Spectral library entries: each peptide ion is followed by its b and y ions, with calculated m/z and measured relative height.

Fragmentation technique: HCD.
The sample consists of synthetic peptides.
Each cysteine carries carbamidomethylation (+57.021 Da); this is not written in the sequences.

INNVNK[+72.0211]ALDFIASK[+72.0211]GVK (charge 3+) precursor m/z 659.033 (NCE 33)
-----
#1 147.11	139 y1
#2 228.13	104 b2
#3 246.18	38 y2
#4 303.20	191 y3
#5 342.18	103 b3
#6 378.21	239 b6++
#7 387.74	22 y7++
#8 413.72	52 b7++
#9 441.25	88 b4
#10 503.32	151 y4
#11 555.29	79 b5
#12 590.35	415 y5
#13 661.39	999 y6
#14 755.40	209 b6
#15 774.47	426 y7
#16 826.44	177 b7
#17 921.54	265 y8
#18 939.53	50 b8
#19 1036.57	383 y9
#20 1054.55	154 b9
#21 1149.65	112 y10
#22 1201.62	36 b10
#23 1220.69	29 y11
-----

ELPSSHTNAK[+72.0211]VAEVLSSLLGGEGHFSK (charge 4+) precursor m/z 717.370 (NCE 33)
-----
#1 147.11	65 y1
#2 234.14	82 y2
#3 243.13	158 b2
#4 288.15	48 y5++
#5 381.21	101 y3
#6 409.69	40 y8++
#7 466.24	64 y9++
#8 518.27	37 y4
#9 566.29	21 y11++
#10 569.28	45 b10++
#11 575.29	143 y5
#12 577.31	26 y17+++
#13 609.81	67 y12++
#14 618.81	31 b11++
#15 654.33	34 b12++
#16 666.35	92 y13++
#17 715.89	32 y14++
#18 718.85	31 b13++
#19 739.39	20 y21+++
#20 761.36	217 y7
#21 780.41	21 y15++
#22 815.93	62 y16++
#23 818.38	999 y8
#24 865.46	24 y17++
#25 931.46	571 y9
#26 937.44	206 b9
#27 1044.55	171 y10
#28 1131.58	243 y11
#29 1218.61	441 y12
#30 1220.63	91 y23++
#31 1331.70	163 y13
#32 1430.76	31 y14
#33 1559.81	21 y15
-----

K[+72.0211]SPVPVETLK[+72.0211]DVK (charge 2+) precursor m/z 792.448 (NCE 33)
-----
#1 147.11	48 y1
#2 246.18	51 y2
#3 288.16	254 b2
#4 361.21	31 y3
#5 385.21	136 b3
#6 484.28	102 b4
#7 550.81	265 y9++
#8 561.32	83 y4
#9 674.41	47 y5
#10 775.46	71 y6
#11 809.44	8 b7
#12 904.50	137 y7
#13 1003.57	77 y8
#14 1100.62	999 y9
#15 1199.69	39 y10
#16 1296.74	332 y11
#17 1383.77	27 y12
-----

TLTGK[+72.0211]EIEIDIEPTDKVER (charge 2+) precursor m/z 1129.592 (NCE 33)
-----
#1 175.12	293 y1
#2 215.14	154 b2
#3 304.16	76 y2
#4 316.19	87 b3
#5 531.32	599 y4
#6 573.32	136 b5
#7 702.37	205 b6
#8 844.45	999 y7
#9 973.49	321 y8
#10 1086.58	704 y9
#11 1201.61	749 y10
#12 1314.69	439 y11
#13 1443.73	650 y12
#14 1556.82	338 y13
#15 1685.86	205 y14
#16 1885.98	65 y15
-----

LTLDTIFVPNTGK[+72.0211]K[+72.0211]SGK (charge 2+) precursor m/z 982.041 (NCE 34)
-----
#1 147.11	88 y1
#2 204.13	23 y2
#3 215.14	319 b2
#4 291.17	66 y3
#5 328.22	37 b3
#6 443.25	112 b4
#7 482.26	29 y8++
#8 491.28	187 y4
#9 544.30	112 b5
#10 691.40	43 y5
#11 748.42	120 y6
#12 849.47	104 y7
#13 963.51	69 y8
#14 1060.56	999 y9
#15 1159.63	127 y10
#16 1306.70	148 y11
-----

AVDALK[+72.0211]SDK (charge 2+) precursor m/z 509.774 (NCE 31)
-----
#1 147.11	350 y1
#2 171.11	465 b2
#3 262.14	82 y2
#4 286.14	189 b3
#5 331.69	10 y5++
#6 349.17	199 y3
#7 357.18	46 b4
#8 367.21	11 y6++
#9 424.72	7 y7++
#10 470.26	7 b5
#11 549.29	190 y4
#12 662.37	159 y5
#13 670.38	26 b6
#14 733.41	278 y6
#15 848.44	999 y7
#16 872.44	18 b8
-----

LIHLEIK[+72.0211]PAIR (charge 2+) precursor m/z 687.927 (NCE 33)
-----
#1 175.12	350 y1
#2 227.18	147 b2
#3 288.20	62 y2
#4 364.23	585 b3
#5 456.29	207 y4
#6 477.32	97 b4
#7 544.33	67 b9++
#8 574.84	871 y9++
#9 606.36	116 b5
#10 631.39	68 y10++
#11 656.41	174 y5
#12 769.49	417 y6
#13 898.54	999 y7
#14 1011.62	937 y8
#15 1148.68	203 y9
-----

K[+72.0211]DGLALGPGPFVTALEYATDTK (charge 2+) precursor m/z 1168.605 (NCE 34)
-----
#1 147.11	109 y1
#2 248.16	297 y2
#3 316.15	501 b2
#4 363.19	136 y3
#5 373.17	999 b3
#6 464.24	290 y4
#7 486.26	350 b4
#8 535.27	255 y5
#9 557.29	221 b5
#10 698.34	431 y6
#11 727.40	76 b7
#12 827.38	310 y7
#13 940.46	204 y8
#14 1011.50	318 y9
#15 1112.55	641 y10
#16 1211.62	273 y11
#17 1455.74	253 y13
#18 1512.76	159 y14
#19 1609.81	531 y15
#20 1666.83	574 y16
-----

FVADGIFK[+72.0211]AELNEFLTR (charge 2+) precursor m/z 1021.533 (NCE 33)
-----
#1 175.12	142 y1
#2 247.14	199 b2
#3 276.17	85 y2
#4 318.18	116 b3
#5 389.25	87 y3
#6 433.21	107 b4
#7 490.23	58 b5
#8 536.32	158 y4
#9 603.31	56 b6
#10 665.36	58 y5
#11 689.36	13 b12++
#12 750.38	16 b7
#13 779.40	192 y6
#14 892.49	260 y7
#15 1021.53	570 y8
#16 1021.54	570 b9
#17 1092.57	878 y9
#18 1292.68	591 y10
#19 1439.75	999 y11
#20 1552.84	87 y12
#21 1609.86	165 y13
#22 1724.89	92 y14
#23 1795.92	93 y15
-----

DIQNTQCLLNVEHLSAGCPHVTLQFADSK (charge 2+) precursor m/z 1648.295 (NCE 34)
-----
#1 567.28	419 y5
#2 572.27	277 b5
#3 909.47	999 y8
#4 1242.65	611 y11
#5 1867.91	291 y17
-----